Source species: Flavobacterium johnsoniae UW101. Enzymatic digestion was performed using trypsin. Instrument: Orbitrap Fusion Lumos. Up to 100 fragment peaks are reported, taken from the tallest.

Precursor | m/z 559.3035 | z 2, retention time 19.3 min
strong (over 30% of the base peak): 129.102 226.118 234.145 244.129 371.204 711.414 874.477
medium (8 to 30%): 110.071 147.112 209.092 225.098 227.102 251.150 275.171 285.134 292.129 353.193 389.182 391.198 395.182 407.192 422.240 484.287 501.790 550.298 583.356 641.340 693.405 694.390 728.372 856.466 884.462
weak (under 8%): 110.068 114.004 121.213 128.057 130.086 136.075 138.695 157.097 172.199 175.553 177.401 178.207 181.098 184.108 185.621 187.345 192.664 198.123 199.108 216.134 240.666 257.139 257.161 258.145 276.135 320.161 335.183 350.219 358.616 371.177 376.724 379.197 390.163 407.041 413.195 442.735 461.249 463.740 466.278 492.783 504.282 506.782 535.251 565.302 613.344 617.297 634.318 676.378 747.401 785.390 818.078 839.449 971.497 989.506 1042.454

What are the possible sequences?
DKYQVLHSK
Certainty: very high, 99%
Other candidates: none

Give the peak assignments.
110.071 (Imm-H), 129.102 (y1-H2O), 130.086 (y1-NH3), 136.075 (Imm-Y), 147.112 (y1), 216.134 (a2), 225.098 (internal HS), 226.118 (b2-H2O), 227.102 (b2-NH3), 234.145 (y2), 244.129 (b2), 251.150 (internal LH), 292.129 (internal YQ), 350.219 (internal VLH), 353.193 (y3-H2O), 371.204 (y3), 379.197 (a3), 389.182 (b3-H2O), 390.163 (b3-NH3), 391.198 (internal YQV), 407.192 (b3), 442.735 (b7++), 466.278 (y4-H2O), 484.287 (y4), 492.783 (y8-H2O++), 501.790 (y8++), 504.282 (internal YQVL), 535.251 (b4), 550.298 (p-H2O++), 583.356 (y5), 617.297 (b5-NH3), 634.318 (b5), 693.405 (y6-H2O), 694.390 (y6-NH3), 711.414 (y6), 747.401 (b6), 856.466 (y7-H2O), 874.477 (y7), 884.462 (b7), 971.497 (b8)

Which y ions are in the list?
y1, y2, y3, y4, y5, y6, y7 and y8.